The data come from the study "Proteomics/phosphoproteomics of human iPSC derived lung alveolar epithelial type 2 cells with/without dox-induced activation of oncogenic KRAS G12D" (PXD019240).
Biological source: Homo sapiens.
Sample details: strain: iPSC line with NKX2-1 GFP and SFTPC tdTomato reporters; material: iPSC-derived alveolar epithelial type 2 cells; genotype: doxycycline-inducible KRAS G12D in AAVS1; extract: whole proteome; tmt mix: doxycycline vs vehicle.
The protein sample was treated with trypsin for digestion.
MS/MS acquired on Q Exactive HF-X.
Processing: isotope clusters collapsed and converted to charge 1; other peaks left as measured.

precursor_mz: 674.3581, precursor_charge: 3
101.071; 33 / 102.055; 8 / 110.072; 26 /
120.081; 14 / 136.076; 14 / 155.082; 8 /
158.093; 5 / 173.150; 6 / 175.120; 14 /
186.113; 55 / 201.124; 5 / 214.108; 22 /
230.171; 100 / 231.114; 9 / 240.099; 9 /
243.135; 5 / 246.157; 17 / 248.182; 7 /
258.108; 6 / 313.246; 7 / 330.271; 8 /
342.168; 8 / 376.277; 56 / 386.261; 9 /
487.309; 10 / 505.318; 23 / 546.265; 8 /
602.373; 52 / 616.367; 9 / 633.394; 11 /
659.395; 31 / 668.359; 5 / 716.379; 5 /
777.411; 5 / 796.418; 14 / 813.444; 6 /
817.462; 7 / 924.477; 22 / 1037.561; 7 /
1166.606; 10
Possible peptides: {"[TMT6plex]-IQFK[Succinyl]QDDGTGPEK[TMT6plex]": "about even, 40%"}
Neutral mass: 2020.052 Da
Annotation: 230.171 whole tag; 376.277 y1; 602.373 y3; 101.071 imm. Q; 659.395 y4; 505.318 y2; 120.081 imm. F; 487.309 y2-18; 102.055 imm. E; 817.462 y6; 668.359 p-18(3+)